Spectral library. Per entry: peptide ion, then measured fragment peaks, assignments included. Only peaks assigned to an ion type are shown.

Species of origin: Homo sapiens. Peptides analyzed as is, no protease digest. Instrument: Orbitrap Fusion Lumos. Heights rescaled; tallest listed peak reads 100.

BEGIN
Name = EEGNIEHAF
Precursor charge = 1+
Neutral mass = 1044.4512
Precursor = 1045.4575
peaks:
110.0712(52.7) imm. H
172.0715(12.3) internal GN
181.1081(16.6) internal HA-CO
209.1030(74.5) internal HA
249.0976(27.9) internal EH-H2O
259.0921(9.9) b2
267.1082(47.7) internal EH
285.1547(6.6) internal GNI
301.1129(9.1) internal EGN
320.1343(14.3) internal EHA-H2O
338.1431(27.9) internal EHA
356.1712(12.4) y3-H2O
374.1811(100.0) y3
380.1916(10.1) internal IEH
412.1457(34.8) b4-H2O
413.1271(9.1) b4-NH3
414.1972(10.2) internal EGNI
430.1555(28.9) b4
485.2141(13.5) y4-H2O
503.2242(28.2) y4
515.2457(13.7) a5
525.2290(47.8) b5-H2O
526.2151(9.4) b5-NH3
543.2401(23.7) b5
644.2857(6.4) a6
654.2729(11.2) b6-H2O
655.2548(11.8) b6-NH3
672.2823(15.8) b6
781.3459(41.7) a7
787.3721(10.9) y7
791.3302(41.2) b7-H2O
792.3162(14.1) b7-NH3
809.3414(52.1) b7
852.3824(24.4) a8
862.3639(13.6) b8-H2O
863.3467(6.1) b8-NH3
880.3777(36.5) b8
1027.4475(29.1) precursor-H2O
END
Confidence in the match: secure

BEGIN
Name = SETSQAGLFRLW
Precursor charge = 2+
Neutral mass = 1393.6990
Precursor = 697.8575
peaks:
120.0806(3.3) imm. F
159.0912(2.9) imm. W
189.0866(16.3) a2
205.0968(8.8) y1
216.0976(3.5) internal SQ
217.0815(29.5) b2
299.1346(3.2) internal TSQ-H2O
300.1185(5.9) b3-H2O
317.1453(6.0) internal TSQ
318.1290(13.2) b3
318.1800(6.5) y2
387.1498(9.6) b4-H2O
388.1817(4.4) internal TSQA
405.1606(2.0) b4
474.2805(16.0) y3
515.2086(7.8) b5-H2O
533.2183(3.3) b5
586.2453(4.1) b6-H2O
604.2545(6.0) b6
621.3489(26.3) y4
734.4333(13.2) y5
756.3563(1.8) b8-H2O
791.4549(100.0) y6
862.4920(94.2) y7
973.5245(8.5) y8-NH3
990.5485(39.7) y8
1059.5226(4.3) b10-H2O
1060.5588(5.2) y9-NH3
1077.5857(37.4) y9
1161.6091(3.5) y10-NH3
1162.6263(3.9) a11
1178.6307(34.5) y10
1190.6095(9.3) b11
END
Confidence in the match: secure

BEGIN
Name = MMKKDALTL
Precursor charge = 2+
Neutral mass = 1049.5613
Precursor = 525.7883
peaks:
132.1019(4.4) y1
215.1388(3.0) y2-H2O
233.1493(18.2) y2
235.0929(10.9) a2
263.0877(4.6) b2
660.3928(5.0) y6
705.3412(3.8) b6
788.4885(14.4) y7
790.4294(6.8) a7
800.4153(2.0) b7-H2O
818.4257(24.8) b7
891.4805(14.9) a8
901.4594(10.7) b8-H2O
919.4719(13.6) b8
919.5266(12.2) y8
1050.5659(100.0) precursor
END
Confidence in the match: secure

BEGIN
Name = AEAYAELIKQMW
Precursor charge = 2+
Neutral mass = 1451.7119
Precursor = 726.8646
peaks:
136.0756(49.1) imm. Y
159.0915(22.4) imm. W
173.0919(34.2) a2
201.0866(100.0) b2
205.0967(65.3) y1
207.1124(22.9) internal AY-CO
235.1072(22.4) internal AY
242.1856(11.1) internal IK
272.1234(93.1) b3
306.1436(11.6) internal AYA
314.1702(18.0) internal AEL
336.1365(22.5) y2
364.1497(10.8) internal EAY
388.2001(7.5) internal KQM
407.1914(23.9) a4
427.2525(11.6) internal AELI
435.1865(29.2) b4
446.1834(13.8) y3-H2O
464.1940(8.8) y3
506.2225(10.3) b5
592.2894(92.7) y4
635.2657(20.1) b6
705.3741(47.9) y5
720.3535(9.5) a7
748.3502(43.2) b7
818.4592(36.5) y6
861.4340(36.7) b8
947.5020(46.5) y7
989.5193(7.4) b9
1001.5078(17.2) y8-NH3
1018.5363(88.9) y8
1099.5662(19.2) b10-H2O
1117.5873(81.2) b10
1181.5992(37.2) y9
1248.6261(52.9) b11
1252.6357(17.0) y10
END
Confidence in the match: secure